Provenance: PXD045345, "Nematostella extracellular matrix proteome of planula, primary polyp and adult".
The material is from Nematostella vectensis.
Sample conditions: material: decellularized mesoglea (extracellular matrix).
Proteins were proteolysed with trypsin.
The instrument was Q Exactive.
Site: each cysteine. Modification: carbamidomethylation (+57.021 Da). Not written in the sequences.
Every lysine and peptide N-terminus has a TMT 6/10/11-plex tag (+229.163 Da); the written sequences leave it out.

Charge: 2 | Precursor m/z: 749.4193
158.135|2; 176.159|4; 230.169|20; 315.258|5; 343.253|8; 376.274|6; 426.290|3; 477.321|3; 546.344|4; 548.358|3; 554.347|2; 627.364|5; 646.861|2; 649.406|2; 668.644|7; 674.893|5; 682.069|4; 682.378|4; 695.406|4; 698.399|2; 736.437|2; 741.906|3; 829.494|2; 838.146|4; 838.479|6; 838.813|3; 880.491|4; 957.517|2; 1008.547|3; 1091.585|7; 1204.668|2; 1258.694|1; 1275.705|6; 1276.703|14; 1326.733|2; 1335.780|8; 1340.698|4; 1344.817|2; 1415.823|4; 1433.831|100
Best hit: LM[+15.9949]QGSSTATK (90%)
Calculated mass: 1496.8274 Da
Matched intensity: 27%
Bonds covered: 8 of 9
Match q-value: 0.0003
Protein: MACPF domain-containing protein (NEMVEDRAFT_v1g196263, A7RF41)
Taxon: Nematostella vectensis
Residues whose order the peaks leave open: G4-S5
Peak assignments:
158.135|2 [unknown]; 176.159|4 [unknown]; 230.169|20 [intact tag]; 315.258|5 [a1]; 343.253|8 [b1]; 376.274|6 [y1]; 426.290|3 [b2-64]; 477.321|3 [y2]; 546.344|4 [unknown]; 548.358|3 [y3]; 554.347|2 [b3-64]; 627.364|5 [unknown]; 646.861|2 [unknown]; 649.406|2 [y4]; 668.644|7 [unknown]; 674.893|5 [unknown]; 682.069|4 [unknown]; 682.378|4 [unknown]; 695.406|4 [unknown]; 698.399|2 [b5-64]; 736.437|2 [y5]; 741.906|3 [unknown]; 829.494|2 [unknown]; 838.146|4 [unknown]; 838.479|6 [unknown]; 838.813|3 [unknown]; 880.491|4 [y7]; 957.517|2 [b8-64]; 1008.547|3 [y8]; 1091.585|7 [y9-64]; 1204.668|2 [unknown]; 1258.694|1 [unknown]; 1275.705|6 [unknown]; 1276.703|14 [unknown]; 1326.733|2 [unknown]; 1335.780|8 [unknown]; 1340.698|4 [unknown]; 1344.817|2 [unknown]; 1415.823|4 [unknown]; 1433.831|100 [unknown]